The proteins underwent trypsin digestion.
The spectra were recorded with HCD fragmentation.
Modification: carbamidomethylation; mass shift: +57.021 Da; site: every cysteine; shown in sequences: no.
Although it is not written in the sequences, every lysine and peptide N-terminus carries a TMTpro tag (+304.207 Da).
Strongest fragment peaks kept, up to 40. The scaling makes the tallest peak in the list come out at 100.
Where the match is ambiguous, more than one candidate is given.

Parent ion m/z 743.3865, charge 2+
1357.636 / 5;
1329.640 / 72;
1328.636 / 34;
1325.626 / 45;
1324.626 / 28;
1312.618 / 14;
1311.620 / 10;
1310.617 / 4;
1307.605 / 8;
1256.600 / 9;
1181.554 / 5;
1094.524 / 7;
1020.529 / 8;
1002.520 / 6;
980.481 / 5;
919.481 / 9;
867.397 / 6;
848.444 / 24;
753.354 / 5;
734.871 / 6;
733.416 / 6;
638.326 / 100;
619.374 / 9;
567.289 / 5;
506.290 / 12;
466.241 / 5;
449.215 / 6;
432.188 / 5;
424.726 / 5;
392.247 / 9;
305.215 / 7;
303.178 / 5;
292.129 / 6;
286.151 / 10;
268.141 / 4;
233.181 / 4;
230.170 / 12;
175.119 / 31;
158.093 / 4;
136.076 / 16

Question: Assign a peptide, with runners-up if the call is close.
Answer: SNLNDATYQR, probability 0.99

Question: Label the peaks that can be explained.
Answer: 136.076 = Y immonium, 158.093 = y1-NH3, 175.119 = y1, 286.151 = y2-NH3, 292.129 = internal YQ, 303.178 = y2, 305.215 = intact tag, 392.247 = b1, 449.215 = y3-NH3, 466.241 = y3, 506.290 = b2, 567.289 = y4, 619.374 = b3, 638.326 = y5, 733.416 = b4, 734.871 = parent-NH3++, 753.354 = y6, 848.444 = b5, 867.397 = y7, 919.481 = b6, 980.481 = y8, 1002.520 = b7-H2O, 1020.529 = b7, 1094.524 = y9

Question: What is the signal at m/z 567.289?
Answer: Peak at m/z 567.289, assigned y4: the last 4 residues (TYQR), charge 1+.

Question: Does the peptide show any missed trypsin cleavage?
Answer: The peptide contains none.

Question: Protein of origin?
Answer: Nucleoprotein (NP, A0A516TQ93, Influenza A), residues 141 to 150.

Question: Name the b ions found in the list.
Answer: b1, b2, b3, b4, b5, b6 and b7.